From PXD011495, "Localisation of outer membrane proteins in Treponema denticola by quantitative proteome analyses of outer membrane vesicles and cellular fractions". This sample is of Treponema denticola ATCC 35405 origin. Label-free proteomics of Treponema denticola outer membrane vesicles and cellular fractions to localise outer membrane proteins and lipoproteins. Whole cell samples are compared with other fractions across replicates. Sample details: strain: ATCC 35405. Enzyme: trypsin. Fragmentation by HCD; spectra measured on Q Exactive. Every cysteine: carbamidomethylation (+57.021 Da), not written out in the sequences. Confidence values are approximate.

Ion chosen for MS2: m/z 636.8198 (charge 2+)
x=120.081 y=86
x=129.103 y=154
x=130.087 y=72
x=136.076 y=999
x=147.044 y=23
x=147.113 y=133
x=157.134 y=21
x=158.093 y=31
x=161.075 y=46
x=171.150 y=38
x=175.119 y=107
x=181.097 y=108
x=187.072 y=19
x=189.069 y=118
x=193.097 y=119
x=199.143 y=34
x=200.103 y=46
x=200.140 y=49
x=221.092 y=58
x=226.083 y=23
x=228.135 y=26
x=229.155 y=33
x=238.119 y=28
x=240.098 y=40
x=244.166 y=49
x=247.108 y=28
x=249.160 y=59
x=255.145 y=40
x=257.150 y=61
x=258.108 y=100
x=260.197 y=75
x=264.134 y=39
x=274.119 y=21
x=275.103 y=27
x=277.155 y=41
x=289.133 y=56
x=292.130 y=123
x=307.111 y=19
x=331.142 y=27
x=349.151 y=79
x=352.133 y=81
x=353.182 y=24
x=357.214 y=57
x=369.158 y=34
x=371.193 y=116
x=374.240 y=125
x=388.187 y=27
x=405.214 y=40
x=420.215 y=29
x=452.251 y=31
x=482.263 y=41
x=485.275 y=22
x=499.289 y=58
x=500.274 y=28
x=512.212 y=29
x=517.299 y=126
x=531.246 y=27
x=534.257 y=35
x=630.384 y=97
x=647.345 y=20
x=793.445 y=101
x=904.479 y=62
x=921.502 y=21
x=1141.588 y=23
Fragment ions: y1 +K at 147.113, y2 +L at 260.197, y3 +N at 374.240, y4 +E(+14.02) at 517.299, y5 +I at 630.384, y6 +Y at 793.445, y7 +Q at 921.502, y9 +GY at 1141.588, b2 +MG at 189.069, b3 +Y at 352.133, y1-H2O at 129.103, y1-NH3 at 130.087, y3-NH3 at 357.214, y4-H2O at 499.289, y4-NH3 at 500.274, y7-NH3 at 904.479, y7-H2O 2+ at 452.251, a2 at 161.075, internal GY-CO at 193.097, internal NL-CO at 200.140, internal GY at 221.092, internal NL at 228.135, internal IE(+14.02)-CO at 229.155, internal E(+14.02)N-H2O at 240.098, internal YI-CO at 249.160, internal IE(+14.02) at 257.150, internal E(+14.02)N at 258.108, internal YQ-CO at 264.134, internal YI at 277.155, internal YQ at 292.130, internal GYQ at 349.151, internal IE(+14.02)N-H2O at 353.182, internal IE(+14.02)N at 371.193, internal QYI at 405.214, internal YIE(+14.02) at 420.215, internal GYQY at 512.212, internal YIE(+14.02)N at 534.257, imm. Y at 136.076
Interpretation: MGYQYIE(+14.02)NLK [90%]
Formula: C58H89N13O17S | Calculated monoisotopic mass: 1271.6220 Da | Mass error: +2.4 ppm | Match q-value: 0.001 | Protein: Cytoplasmic filament protein A (cfpA, Q73PF7) | Residues: 354-363 | Organism: Treponema denticola